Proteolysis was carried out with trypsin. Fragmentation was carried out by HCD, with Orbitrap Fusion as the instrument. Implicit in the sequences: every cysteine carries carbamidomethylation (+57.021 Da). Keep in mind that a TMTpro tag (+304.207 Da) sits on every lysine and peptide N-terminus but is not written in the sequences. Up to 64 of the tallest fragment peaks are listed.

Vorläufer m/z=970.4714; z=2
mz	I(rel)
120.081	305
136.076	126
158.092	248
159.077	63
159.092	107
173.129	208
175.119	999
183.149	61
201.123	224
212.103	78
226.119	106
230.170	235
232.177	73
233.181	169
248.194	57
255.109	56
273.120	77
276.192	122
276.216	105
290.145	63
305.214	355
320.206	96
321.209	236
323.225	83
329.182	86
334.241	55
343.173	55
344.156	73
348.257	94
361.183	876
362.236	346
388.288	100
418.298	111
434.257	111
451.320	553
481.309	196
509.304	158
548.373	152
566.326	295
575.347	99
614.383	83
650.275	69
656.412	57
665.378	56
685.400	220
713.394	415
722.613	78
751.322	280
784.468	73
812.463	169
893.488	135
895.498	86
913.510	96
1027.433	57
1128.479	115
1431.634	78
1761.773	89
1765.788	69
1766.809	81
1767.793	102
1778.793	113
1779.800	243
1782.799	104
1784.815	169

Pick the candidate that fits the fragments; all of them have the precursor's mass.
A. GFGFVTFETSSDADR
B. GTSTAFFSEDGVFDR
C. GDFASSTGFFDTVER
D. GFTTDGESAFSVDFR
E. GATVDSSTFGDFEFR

Selected: A, GFGFVTFETSSDADR.

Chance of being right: 0.99
Assigned peaks: [(175.119, "y1"), (290.145, "y2"), (361.183, "y3"), (650.275, "y6"), (751.322, "y7"), (1027.433, "y9"), (1128.479, "y10"), (1431.634, "y13"), (362.236, "b1"), (509.304, "b2"), (566.326, "b3"), (713.394, "b4"), (812.463, "b5"), (913.510, "b6"), (158.092, "y1-NH3"), (273.120, "y2-NH3"), (343.173, "y3-H2O"), (344.156, "y3-NH3"), (895.498, "b6-H2O"), (334.241, "a1"), (481.309, "a2"), (685.400, "a4"), (784.468, "a5"), (173.129, "internal VT-CO"), (201.123, "internal VT"), (120.081, "immonium F"), (305.214, "intact tag")]